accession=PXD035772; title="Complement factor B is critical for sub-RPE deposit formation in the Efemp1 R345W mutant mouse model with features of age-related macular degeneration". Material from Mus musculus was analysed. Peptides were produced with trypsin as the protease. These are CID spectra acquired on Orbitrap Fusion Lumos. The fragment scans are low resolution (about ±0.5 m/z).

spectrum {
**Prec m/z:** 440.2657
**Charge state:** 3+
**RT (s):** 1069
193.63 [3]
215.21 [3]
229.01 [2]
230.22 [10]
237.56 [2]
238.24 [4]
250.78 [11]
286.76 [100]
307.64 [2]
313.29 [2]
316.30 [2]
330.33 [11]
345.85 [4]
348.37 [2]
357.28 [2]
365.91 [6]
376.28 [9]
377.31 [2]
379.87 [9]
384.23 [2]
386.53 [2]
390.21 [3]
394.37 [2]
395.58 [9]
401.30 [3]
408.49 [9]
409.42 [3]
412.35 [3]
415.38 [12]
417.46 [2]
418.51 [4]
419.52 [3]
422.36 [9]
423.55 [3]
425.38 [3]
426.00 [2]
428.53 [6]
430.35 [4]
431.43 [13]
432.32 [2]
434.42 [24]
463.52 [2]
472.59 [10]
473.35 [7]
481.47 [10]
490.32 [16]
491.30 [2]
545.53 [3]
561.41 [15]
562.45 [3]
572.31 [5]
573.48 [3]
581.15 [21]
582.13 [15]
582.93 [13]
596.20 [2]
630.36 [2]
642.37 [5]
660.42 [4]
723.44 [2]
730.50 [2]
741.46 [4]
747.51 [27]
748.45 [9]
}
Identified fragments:
  376.28 y1 +K[TMT6plex]
  490.32 y2 +N
  561.41 y3 +A
  660.42 y4 +V
  747.51 y5 +S
  572.31 b3 +[TMT6plex]-RAD
  286.76 b3++
  330.33 b4++ +S
  379.87 b5++ +V
  415.38 b6++ +A
  472.59 b7++ +N
  434.42 precursor-H2O+++
  377.31 y1 13C
  491.30 y2 13C
  562.45 y3 13C
  748.45 y5 13C
Peptide call: [TMT6plex]-RADSVANK[TMT6plex]
Certainty: confident
Mods: a TMT 6/10/11-plex tag on the N-terminus and a TMT 6/10/11-plex tag on K8; Formula: C50[13C]8H101N15[15N]2O17; Calculated mass: 1317.7770 Da; Precursor mass error: -1.3 ppm; Cleavages seen: 5 of 7; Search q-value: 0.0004; Observed mass: 1317.775 Da; Order not fixed by the main ion series: R1-D3